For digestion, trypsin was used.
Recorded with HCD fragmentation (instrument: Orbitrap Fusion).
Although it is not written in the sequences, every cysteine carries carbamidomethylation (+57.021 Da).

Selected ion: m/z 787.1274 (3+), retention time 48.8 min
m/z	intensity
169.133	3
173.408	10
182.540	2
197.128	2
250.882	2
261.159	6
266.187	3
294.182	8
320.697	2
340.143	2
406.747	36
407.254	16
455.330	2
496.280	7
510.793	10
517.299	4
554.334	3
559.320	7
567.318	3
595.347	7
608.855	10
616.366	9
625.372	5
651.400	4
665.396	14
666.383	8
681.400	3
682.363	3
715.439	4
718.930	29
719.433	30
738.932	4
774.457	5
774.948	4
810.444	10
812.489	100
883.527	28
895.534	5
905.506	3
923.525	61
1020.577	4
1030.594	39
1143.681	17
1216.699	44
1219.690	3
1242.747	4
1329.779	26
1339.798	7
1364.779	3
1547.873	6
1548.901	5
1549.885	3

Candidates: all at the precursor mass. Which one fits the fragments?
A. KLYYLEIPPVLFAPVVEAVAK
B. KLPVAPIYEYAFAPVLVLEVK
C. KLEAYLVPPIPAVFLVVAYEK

The answer is A.

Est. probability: 99%
Peak identities: 812.489: y8, 923.525: b7, 1216.699: b10, 1030.594: y10, 406.747: y8^2, 719.433: y14^2+i, 718.930: y14^2, 883.527: y9, 1329.779: b11, 1143.681: y11, 665.396: b11^2, 510.793: b8^2, 810.444: b6, 608.855: b10^2, 616.366: y6, 294.182: internal PPV, 496.280: internal PVVEA, 559.320: b9^2, 595.347: internal PVVEAV, 1339.798: y13, 1547.873: b13, 261.159: internal LF, 895.534: a7, 774.457: b13^2, 625.372: internal PPVLFA, 1020.577: b8, 738.932: b12^2, 517.299: y5, 715.439: y7, 1242.747: y12, 905.506: b7-H2O, 681.400: b5, 169.133: internal PV-CO, 554.334: internal PPVLF, 197.128: internal PV